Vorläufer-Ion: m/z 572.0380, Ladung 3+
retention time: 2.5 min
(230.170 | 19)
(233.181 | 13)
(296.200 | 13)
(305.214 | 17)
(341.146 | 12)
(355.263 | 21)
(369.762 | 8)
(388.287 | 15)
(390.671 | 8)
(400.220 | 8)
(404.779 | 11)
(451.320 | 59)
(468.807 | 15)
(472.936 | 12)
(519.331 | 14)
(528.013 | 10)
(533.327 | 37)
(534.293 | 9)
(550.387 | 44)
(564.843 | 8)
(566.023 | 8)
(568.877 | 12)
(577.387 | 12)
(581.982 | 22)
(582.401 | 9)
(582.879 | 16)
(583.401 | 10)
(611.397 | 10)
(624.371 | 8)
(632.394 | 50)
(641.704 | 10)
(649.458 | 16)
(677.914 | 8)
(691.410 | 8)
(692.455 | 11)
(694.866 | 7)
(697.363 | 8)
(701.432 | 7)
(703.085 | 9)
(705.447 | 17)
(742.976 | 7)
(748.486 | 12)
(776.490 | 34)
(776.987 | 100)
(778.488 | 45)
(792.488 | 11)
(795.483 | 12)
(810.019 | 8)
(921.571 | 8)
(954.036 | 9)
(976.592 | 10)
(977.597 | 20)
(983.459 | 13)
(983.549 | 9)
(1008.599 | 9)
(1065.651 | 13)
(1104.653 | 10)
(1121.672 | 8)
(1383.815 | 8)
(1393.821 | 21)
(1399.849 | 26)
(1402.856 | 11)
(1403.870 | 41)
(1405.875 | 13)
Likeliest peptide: (+304.21)-K(+304.21)AGAEVVK(+304.21), probability 99%
Modified residues: a TMTpro tag on the N-terminus, a TMTpro tag on K1 and a TMTpro tag on K8
Chemical formula: C59[13C]21H139N13[15N]6O20
Monoisotopic mass: 1713.0970 Da
Matched intensity: 30%
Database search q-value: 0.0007
Protein's organism: Homo sapiens
Observed mass: 1713.092 Da
Annotated peaks: 451.320 -> y1; 550.387 -> y2; 649.458 -> y3; 778.488 -> y4; 977.597 -> y7; 404.779 -> b2++; 468.807 -> b4++; 1065.651 -> b5; 533.327 -> b5++; 632.394 -> b7++; 305.214 -> tag ion

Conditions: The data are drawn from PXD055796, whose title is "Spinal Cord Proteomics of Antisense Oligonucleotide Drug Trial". Organism(s): Homo sapiens. Conditions of this sample: run type: fraction series; material: spinal cord tissue; extract: high-pH reversed-phase peptide fraction; fraction: 23. The digest was prepared with trypsin. Fragmentation: HCD; instrument: Orbitrap Astral.